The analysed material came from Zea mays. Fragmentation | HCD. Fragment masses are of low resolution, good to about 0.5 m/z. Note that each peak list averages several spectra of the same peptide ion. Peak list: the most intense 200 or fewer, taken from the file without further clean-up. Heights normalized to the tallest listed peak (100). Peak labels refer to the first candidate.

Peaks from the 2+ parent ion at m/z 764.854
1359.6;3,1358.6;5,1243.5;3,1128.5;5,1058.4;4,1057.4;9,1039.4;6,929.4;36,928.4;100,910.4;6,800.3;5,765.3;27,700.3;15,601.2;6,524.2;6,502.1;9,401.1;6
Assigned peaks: 928.4 is y8, 1057.4 is y9, 1128.5 is y10, 1243.5 is y11, 1358.6 is y12, 401.1 is b4, 601.2 is b6, 910.4 is y8-H2O, 1039.4 is y9-H2O, 929.4 is y8 13C, 1058.4 is y9 13C, 1359.6 is y12 13C
Top candidate: VADDAEPPVTEEEK, probability 90%
Molecular formula: C64H101N15O28; Matched intensity: 75%